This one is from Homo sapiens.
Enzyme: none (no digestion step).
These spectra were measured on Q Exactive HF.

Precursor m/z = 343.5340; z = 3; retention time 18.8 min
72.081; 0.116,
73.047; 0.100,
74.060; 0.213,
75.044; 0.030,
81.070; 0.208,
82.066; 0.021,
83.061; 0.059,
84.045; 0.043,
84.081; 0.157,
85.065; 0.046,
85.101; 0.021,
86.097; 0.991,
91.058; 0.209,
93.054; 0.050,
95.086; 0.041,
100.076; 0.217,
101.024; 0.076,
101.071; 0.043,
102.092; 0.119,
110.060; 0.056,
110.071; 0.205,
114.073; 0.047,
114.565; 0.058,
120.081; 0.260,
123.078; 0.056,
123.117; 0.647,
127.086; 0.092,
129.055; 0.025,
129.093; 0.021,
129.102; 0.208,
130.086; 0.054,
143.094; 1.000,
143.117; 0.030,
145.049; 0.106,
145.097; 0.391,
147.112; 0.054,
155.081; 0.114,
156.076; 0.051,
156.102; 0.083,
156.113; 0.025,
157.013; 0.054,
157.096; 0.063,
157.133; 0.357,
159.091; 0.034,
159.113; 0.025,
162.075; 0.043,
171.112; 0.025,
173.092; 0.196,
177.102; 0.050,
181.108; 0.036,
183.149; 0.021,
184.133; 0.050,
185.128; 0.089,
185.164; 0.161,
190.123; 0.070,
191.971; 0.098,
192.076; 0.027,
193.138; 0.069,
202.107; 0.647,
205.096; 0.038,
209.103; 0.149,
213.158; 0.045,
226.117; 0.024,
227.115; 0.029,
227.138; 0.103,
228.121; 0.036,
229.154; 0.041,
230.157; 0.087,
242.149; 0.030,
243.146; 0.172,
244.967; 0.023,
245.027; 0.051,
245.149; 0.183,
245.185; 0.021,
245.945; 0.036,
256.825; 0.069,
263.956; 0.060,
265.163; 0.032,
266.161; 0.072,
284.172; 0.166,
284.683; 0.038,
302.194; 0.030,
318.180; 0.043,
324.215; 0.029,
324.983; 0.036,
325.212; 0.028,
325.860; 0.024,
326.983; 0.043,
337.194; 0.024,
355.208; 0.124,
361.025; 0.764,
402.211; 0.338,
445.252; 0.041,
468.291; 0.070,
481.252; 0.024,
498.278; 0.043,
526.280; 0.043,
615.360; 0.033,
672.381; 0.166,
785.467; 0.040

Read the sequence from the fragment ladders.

Precursor record: m/z 343.5340 | charge 3+ | neutral mass 1027.580 Da.

With water plus a proton (19.018) as the starting point, the y ladder from the C-terminus reads:
y1 147.112: +128.094 = K
y2 284.172: +137.060 = H
y3 355.208: +71.036 = A
y4 468.291: +113.083 = L/I
y5 615.360: +147.069 = F
y6 672.381: +57.021 = G
y7 785.467: +113.086 = L/I
Remainder from the last y ion to MH+: 243.12 = a gap that could be D + K, or G + W, or R + S

What the steps support is <gap 243.12>LGFLAHK; they leave the rest open. L = Leu or Ile.

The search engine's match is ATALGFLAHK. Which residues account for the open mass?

ATA weighs 243.122, for the gap of 243.12.
Peptide mass: 1027.581 Da (calculated).

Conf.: near certain
Explained peaks: 74.060 (y1++) | 84.081 (immonium K-NH3) | 86.097 (immonium L/I) | 110.071 (immonium H) | 120.081 (immonium F) | 129.102 (y1-H2O) | 130.086 (y1-NH3) | 145.097 (a2) | 147.112 (y1) | 155.081 (b2-H2O) | 173.092 (b2) | 226.117 (b3-H2O) | 242.149 (internal-ALG) | 266.161 (y2-H2O) | 284.172 (y2) | 318.180 (internal-LGF) | 355.208 (y3) | 468.291 (y4) | 615.360 (y5) | 672.381 (y6) | 785.467 (y7)